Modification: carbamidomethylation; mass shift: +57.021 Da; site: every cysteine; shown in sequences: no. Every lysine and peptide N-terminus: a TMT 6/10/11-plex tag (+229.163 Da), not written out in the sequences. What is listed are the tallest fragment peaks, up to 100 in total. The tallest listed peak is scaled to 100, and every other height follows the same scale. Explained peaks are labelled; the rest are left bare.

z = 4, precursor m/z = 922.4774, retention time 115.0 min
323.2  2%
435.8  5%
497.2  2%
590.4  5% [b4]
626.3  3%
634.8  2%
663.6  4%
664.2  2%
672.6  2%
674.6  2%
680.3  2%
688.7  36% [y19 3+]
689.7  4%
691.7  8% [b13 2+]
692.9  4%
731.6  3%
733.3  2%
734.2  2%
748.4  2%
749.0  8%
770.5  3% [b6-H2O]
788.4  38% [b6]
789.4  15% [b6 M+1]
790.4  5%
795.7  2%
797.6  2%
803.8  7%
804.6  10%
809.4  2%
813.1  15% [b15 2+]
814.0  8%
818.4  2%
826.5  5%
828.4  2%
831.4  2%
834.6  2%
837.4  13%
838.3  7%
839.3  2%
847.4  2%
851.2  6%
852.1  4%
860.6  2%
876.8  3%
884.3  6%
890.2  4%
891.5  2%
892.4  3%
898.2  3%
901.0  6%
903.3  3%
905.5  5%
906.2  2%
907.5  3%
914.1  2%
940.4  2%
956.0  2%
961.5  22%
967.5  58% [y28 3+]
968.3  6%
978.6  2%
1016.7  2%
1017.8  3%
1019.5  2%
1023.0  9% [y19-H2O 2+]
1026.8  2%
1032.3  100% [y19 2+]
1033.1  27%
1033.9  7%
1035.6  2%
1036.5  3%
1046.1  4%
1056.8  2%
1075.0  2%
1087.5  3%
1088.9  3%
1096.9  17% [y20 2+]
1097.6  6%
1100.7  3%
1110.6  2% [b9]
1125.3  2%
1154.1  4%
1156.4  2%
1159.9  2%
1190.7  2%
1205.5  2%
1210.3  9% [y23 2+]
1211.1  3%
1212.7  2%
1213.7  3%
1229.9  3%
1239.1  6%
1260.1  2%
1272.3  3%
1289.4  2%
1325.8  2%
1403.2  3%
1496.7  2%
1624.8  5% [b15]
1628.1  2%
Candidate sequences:
- TASTPTPPQTGGGLEPQAN[Deamidated]GETPQVAVIVRPDDR (speculative)
Observed mass: 3685.880 Da

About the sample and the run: The biological material was derived from Homo sapiens. The protease here was trypsin. Instrument: Orbitrap Fusion, CID. Fragment m/z values are accurate only to about 0.5.